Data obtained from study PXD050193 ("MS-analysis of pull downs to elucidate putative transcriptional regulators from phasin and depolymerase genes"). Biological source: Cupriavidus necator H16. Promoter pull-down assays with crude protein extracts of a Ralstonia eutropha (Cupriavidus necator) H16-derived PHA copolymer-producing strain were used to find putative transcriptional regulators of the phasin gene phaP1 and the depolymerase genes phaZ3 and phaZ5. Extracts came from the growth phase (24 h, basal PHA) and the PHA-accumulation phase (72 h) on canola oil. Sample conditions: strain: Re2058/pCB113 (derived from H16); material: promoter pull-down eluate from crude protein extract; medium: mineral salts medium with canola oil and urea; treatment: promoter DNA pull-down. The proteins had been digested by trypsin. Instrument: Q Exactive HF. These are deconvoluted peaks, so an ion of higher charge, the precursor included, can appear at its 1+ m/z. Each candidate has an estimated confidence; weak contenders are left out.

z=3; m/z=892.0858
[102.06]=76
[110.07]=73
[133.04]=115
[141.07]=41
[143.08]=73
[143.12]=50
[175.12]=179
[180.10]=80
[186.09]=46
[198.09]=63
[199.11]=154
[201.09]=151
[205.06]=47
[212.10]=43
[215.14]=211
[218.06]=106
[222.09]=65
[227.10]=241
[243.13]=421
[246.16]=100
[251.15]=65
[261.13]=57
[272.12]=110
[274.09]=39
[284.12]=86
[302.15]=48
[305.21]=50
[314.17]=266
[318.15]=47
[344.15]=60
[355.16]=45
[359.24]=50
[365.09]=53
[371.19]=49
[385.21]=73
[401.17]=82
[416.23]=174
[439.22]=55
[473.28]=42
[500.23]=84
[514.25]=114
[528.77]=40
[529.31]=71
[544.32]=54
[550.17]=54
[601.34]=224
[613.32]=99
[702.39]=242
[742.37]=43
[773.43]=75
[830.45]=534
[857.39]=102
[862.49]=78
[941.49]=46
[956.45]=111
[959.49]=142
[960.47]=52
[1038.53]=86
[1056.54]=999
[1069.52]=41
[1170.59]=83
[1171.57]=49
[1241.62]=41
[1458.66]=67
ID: IEAAEVEDVLM(ox)GC(cam)ANPEGATGANIAR - confident
Chemical formula: C109H180N32O42S2
Monoisotopic mass: 2673.2374 Da
Cleavages seen: 22 of 25
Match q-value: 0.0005
Source protein: Acetyl-CoA C-acyltransferase (H16_A1528, Q0KBG1)
Species: Cupriavidus necator
Observed mass: 2673.236 Da
Annotation: 175.12: y1, 246.16: y2, 359.24: y3, 473.28: y4, 544.32: y5, 601.34: y6, 702.39: y7, 773.43: y8, 830.45: y9, 959.49: y10, 1056.54: y11, 528.77: y11(2+), 1170.59: y12, 1241.62: y13, 1458.66: y15, 243.13: b2, 314.17: b3, 385.21: b4, 514.25: b5, 613.32: b6, 742.37: b7, 857.39: b8, 956.45: b9, 941.49: y10-H2O, 1038.53: y11-H2O, 215.14: a2, 143.08: int AA, 186.09: int AN, 199.11: int PE-CO, 201.09: int EA, 205.06: int M(ox)G, 212.10: int NP, 218.06: int GC(cam), 227.10: int PE, 261.13: int LM(ox), 272.12: int EAA, 284.12: int PEG, 318.15: int LM(ox)G, 344.15: int VED, 355.16: int PEGA, 365.09: int M(ox)GC(cam), 371.19: int AAEV, 401.17: int EAAE, 102.06: immonium E, 133.04: immonium C(cam)